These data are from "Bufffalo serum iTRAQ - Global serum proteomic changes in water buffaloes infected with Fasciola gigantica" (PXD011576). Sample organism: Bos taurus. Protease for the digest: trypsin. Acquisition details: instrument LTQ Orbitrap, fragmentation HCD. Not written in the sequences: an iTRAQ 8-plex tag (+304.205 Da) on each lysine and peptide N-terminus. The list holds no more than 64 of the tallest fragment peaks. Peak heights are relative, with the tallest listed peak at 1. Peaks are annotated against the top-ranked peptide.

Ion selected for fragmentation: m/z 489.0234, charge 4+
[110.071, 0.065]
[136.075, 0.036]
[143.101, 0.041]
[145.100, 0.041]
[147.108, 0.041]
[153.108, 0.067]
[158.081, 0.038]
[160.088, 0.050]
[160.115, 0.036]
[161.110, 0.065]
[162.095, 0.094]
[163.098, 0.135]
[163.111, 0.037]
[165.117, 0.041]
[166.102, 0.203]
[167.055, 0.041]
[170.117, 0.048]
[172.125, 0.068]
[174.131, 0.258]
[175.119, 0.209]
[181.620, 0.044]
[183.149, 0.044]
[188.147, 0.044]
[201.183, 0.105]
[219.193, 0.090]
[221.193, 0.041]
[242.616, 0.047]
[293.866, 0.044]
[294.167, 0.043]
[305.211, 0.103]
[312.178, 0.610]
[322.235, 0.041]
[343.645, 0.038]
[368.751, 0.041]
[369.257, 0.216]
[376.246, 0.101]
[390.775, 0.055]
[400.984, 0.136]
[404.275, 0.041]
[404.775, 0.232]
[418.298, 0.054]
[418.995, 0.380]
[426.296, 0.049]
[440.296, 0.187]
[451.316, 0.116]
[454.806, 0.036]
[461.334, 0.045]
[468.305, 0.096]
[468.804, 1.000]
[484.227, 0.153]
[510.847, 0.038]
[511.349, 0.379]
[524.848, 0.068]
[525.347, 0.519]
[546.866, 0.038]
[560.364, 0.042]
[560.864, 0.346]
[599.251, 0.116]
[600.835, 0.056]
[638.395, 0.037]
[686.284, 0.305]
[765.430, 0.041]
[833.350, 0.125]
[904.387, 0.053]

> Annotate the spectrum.
175.119  y1 +R
312.178  y2 +H
484.227  y4 +GD
242.616  y4²⁺
599.251  y5 +D
686.284  y6 +S
343.645  y6²⁺
833.350  y7 +F
904.387  y8 +A
369.257  b1²⁺ +K
404.775  b2²⁺ +A
440.296  b3²⁺ +A
468.804  b4²⁺ +G
525.347  b5²⁺ +L
560.864  b6²⁺ +A
294.167  y2-H2O
110.071  H immonium
305.211  whole tag

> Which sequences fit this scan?
1) KAAGLAFSDGDHR	near certain, 99%

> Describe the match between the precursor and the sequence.
Expected m/z 489.0245; deviation -2.3 ppm.

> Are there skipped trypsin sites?
Yes: after K1 (1 in all).

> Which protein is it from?
Complement C4 (C4, P01030), residues 646 to 658 (shared; other genes: 1).

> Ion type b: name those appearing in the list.
b1, b2, b3, b4, b5 and b6.